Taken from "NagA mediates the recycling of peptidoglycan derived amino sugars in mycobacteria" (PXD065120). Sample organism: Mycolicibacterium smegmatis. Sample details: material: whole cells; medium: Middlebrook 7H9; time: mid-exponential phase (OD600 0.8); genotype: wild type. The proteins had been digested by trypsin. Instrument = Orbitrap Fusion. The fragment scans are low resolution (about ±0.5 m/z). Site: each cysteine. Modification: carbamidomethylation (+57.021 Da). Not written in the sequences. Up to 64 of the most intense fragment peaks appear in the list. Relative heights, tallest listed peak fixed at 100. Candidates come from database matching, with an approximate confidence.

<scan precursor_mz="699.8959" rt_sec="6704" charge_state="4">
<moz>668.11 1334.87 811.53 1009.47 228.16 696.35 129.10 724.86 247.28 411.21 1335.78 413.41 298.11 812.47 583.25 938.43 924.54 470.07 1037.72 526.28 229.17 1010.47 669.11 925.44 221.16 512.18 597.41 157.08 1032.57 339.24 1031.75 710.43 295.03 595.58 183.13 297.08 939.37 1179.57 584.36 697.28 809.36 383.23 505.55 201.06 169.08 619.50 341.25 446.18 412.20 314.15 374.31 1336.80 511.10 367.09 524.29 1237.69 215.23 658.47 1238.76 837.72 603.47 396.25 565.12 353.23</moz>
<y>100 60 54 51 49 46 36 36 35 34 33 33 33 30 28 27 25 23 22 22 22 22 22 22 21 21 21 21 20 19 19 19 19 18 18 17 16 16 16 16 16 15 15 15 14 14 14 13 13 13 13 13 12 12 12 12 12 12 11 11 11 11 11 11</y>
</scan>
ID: TDSHAALLEALGVALPAELLTIALTHR (confidence 0.99)
Modifications: none; Chemical formula: C125H210N34O38; Mass error: -0.0 ppm; Matched intensity: 56%; Bond coverage: 17 of 26; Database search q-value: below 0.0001; From protein: Ribonuclease 3 (rnc, A0QV20); Organism: Mycolicibacterium smegmatis; Precursor neutral mass: 2795.554 Da
Identified fragments: 413.41 (y3+) | 526.28 (y4+) | 597.41 (y5+) | 710.43 (y6+) | 811.53 (y7+) | 924.54 (y8+) | 1037.72 (y9+) | 1237.69 (y11+) | 619.50 (y11++) | 1334.87 (y12+) | 668.11 (y12++) | 724.86 (y13++) | 221.16 (b4++) | 512.18 (b5+) | 583.25 (b6+) | 696.35 (b7+) | 938.43 (b9+) | 1009.47 (b10+) | 505.55 (b10++) | 1179.57 (b12+) | 396.25 (y3-NH3+) | 157.08 (y1-H2O+ or y2++) | 809.36 (b8+ or y15++) | 697.28 (b7+ isotope) | 812.47 (y7+ isotope) | 939.37 (b9+ isotope) | 1010.47 (b10+ isotope) | 1238.76 (y11+ isotope) | 1335.78 (y12+ isotope)